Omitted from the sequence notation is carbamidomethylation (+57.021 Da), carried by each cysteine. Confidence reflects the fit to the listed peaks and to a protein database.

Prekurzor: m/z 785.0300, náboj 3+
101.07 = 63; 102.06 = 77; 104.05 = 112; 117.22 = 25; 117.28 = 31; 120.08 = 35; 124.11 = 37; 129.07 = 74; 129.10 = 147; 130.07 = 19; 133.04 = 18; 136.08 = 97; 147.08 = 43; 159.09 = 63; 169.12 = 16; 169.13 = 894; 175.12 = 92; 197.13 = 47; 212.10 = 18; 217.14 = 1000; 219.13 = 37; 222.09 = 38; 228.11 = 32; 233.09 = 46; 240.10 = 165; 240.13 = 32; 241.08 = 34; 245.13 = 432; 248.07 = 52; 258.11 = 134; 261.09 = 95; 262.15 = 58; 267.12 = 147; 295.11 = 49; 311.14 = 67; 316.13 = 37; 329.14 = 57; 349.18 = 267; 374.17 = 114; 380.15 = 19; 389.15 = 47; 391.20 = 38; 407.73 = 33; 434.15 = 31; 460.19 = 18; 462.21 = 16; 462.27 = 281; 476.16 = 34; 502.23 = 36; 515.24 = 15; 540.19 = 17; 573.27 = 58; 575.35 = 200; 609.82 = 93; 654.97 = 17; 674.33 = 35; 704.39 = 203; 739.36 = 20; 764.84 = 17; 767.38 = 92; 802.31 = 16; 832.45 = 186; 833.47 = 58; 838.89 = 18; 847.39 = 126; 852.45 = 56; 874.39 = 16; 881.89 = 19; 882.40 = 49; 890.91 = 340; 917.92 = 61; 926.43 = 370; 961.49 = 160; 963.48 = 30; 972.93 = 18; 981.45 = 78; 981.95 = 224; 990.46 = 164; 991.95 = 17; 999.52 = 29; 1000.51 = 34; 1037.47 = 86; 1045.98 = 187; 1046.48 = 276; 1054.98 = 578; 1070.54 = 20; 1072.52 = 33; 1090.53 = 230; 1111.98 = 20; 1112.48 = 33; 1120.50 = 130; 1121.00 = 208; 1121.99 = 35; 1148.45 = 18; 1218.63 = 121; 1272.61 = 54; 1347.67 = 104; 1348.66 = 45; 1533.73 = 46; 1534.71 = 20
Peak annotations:
  175.12 y1
  262.15 y2
  349.18 y3
  462.27 y4
  575.35 y5
  704.39 y6
  832.45 y7
  961.49 y8
  1090.53 y9
  1218.63 y10
  609.82 y10 2+
  1347.67 y11
  674.33 y11 2+
  767.38 y12 2+
  847.39 y13 2+
  890.91 y14 2+
  926.43 y15 2+
  990.46 y16 2+
  1054.98 y17 2+
  1120.50 y18 2+
  245.13 b2
  374.17 b3
  502.23 b4
  573.27 b5
  1046.48 b17 2+
  407.73 y7-H2O 2+
  1072.52 y9-H2O
  838.89 y13-NH3 2+
  882.40 y14-NH3 2+
  917.92 y15-NH3 2+
  981.45 y16-H2O 2+
  981.95 y16-NH3 2+
  1045.98 y17-H2O 2+
  1111.98 y18-NH3 2+
  1037.47 b17-H2O 2+
  217.14 a2
  233.09 internal-ME-CO
  240.10 internal-EQ-H2O
  248.07 internal-SC
  258.11 internal-EQ
  261.09 internal-ME
  311.14 internal-EQA-H2O
  316.13 internal-WE
  329.14 internal-EQA
  389.15 internal-MEQ
  434.15 internal-SCW
  460.19 internal-MEQA
  476.16 internal-CWE
  515.24 internal-KEEQ
  101.07 Q immonium
  102.06 E immonium
  104.05 M immonium
  133.04 C(cam) immonium
  159.09 W immonium
  1112.48 y18-NH3 2+ isotope
  1121.00 y18 2+ isotope
Suggested sequence: LMEQASCWEKEEQEILSSR (prob. 99%)
Mods: only the fixed ones | Calculated mass: 2352.0726 Da | Bond coverage: 18 of 18 | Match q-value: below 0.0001 | Protein's organism: Mus musculus | Precursor neutral mass: 2352.068 Da

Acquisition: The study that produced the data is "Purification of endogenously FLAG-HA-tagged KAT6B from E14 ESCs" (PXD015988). The sample material stems from Mus musculus. Conditions of this sample: strain: E14 embryonic stem cells; material: nuclear extract; genotype: endogenous N-terminal FLAG-HA-tagged Kat6b; treatment: FLAG affinity purification, bait KAT6B; extract: anti-FLAG pull-down eluate, in-gel trypsin digest. Digestion enzyme: trypsin. Acquisition: HCD on Orbitrap Fusion Lumos.